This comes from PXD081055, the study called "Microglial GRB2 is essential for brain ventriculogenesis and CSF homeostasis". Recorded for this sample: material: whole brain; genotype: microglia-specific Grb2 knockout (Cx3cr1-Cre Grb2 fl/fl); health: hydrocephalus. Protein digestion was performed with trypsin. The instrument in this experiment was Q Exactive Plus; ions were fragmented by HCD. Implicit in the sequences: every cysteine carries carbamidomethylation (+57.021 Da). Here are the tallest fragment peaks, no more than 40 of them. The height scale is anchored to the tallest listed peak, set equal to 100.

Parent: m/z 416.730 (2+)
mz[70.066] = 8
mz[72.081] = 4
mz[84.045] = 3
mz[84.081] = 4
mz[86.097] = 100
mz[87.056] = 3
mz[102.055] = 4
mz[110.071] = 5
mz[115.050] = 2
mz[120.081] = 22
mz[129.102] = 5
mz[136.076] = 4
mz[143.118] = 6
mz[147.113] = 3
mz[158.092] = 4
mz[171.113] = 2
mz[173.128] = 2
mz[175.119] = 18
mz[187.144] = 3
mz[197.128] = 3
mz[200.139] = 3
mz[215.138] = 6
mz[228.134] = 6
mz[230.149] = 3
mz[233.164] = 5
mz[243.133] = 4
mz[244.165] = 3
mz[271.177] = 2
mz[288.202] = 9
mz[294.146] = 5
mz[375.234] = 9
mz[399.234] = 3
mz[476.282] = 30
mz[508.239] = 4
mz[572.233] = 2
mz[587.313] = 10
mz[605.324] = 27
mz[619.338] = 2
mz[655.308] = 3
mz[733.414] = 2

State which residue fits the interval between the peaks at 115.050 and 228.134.
Delta = 113.084; match: leucine or isoleucine (L/I) (residue mass 113.084).

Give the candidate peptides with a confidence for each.
GGLETSLR
Estimated confidence: confident

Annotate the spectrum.
immonium E-18 at 84.045 | immonium L/I at 86.097 | a2 at 87.056 | immonium E at 102.055 | b2 at 115.050 | int GL-28 at 143.118 | y1-17 at 158.092 | int GL at 171.113 | y1 at 175.119 | a3 at 200.139 | int LE-28 at 215.138 | b3 at 228.134 | int LE at 243.133 | y2-17 at 271.177 | y2 at 288.202 | y3 at 375.234 | y4 at 476.282 | y5-18 at 587.313 | y5 at 605.324

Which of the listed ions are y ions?
y1, y2, y3, y4 and y5.

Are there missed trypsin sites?
No site was missed.

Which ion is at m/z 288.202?
m/z 288.202 = y2; the last 2 residues (LR), charge 1+.

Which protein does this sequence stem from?
Transforming growth factor beta activator LRRC32 (Lrrc32, G3XA59), residues 558 to 565; it is shared, with other genes numbering 1.